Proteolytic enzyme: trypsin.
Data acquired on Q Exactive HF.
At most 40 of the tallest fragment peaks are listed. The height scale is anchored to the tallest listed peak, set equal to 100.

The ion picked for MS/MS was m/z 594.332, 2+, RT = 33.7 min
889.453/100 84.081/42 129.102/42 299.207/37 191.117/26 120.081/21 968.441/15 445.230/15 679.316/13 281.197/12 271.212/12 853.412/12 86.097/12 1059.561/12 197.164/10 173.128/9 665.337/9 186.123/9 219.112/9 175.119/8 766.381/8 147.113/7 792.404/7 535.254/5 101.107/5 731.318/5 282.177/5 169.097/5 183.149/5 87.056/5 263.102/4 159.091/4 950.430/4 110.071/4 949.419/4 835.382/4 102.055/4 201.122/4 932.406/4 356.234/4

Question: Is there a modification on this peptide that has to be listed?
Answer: The answer is yes: carbamidomethylation on C7.

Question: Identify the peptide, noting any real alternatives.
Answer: KGIPISC[Carbamidomethyl]ISGR (prob. 99%)

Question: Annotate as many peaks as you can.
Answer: {"84.081": "immonium K-NH3", "86.097": "immonium L/I", "101.107": "a1", "169.097": "b2-NH3", "173.128": "internal IS-CO", "175.119": "y1", "186.123": "b2", "201.122": "internal IS", "271.212": "a3", "281.197": "b3-H2O", "282.177": "b3-NH3", "299.207": "b3", "445.230": "y8++", "679.316": "y6", "792.404": "y7", "889.453": "y8", "1059.561": "y10"}